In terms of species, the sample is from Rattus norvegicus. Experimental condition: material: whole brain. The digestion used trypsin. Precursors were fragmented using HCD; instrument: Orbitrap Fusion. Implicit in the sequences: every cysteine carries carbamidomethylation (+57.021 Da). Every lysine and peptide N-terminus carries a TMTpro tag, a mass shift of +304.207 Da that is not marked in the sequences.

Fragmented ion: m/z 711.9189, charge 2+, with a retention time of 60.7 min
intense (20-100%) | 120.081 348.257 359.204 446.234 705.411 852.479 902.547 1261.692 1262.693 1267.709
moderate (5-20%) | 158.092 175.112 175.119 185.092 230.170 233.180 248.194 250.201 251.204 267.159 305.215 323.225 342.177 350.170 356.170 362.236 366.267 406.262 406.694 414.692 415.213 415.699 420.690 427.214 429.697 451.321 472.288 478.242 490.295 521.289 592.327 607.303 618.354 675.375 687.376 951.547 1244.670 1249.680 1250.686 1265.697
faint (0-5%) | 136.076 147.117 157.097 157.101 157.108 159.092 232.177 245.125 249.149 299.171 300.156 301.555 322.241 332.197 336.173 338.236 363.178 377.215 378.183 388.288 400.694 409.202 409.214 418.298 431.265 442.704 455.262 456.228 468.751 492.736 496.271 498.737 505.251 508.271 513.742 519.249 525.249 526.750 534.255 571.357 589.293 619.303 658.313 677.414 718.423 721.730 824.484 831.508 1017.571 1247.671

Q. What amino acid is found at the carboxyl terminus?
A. Arginine [R].

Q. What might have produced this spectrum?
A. TDALFVLPSR (prob. 99%)

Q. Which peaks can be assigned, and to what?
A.
902.55 → y8
705.41 → b4
852.48 → b5
359.20 → y3
120.08 → immonium F
175.12 → y1
342.18 → y3-NH3
521.29 → b2
305.22 → intact tag
592.33 → b3
406.26 → b1
472.29 → y4
951.55 → b6
158.09 → y1-NH3
332.20 → internal-ALF
571.36 → y5
718.42 → y6
824.48 → a5
831.51 → y7
245.13 → y2-NH3
1017.57 → y9
431.27 → internal-ALFV
677.41 → a4
300.16 → internal-DAL
455.26 → y4-NH3
157.11 → y1-H2O

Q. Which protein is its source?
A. RB binding protein 6, ubiquitin ligase (Rbbp6, A0ABK0LEQ4), residues 1010 to 1019.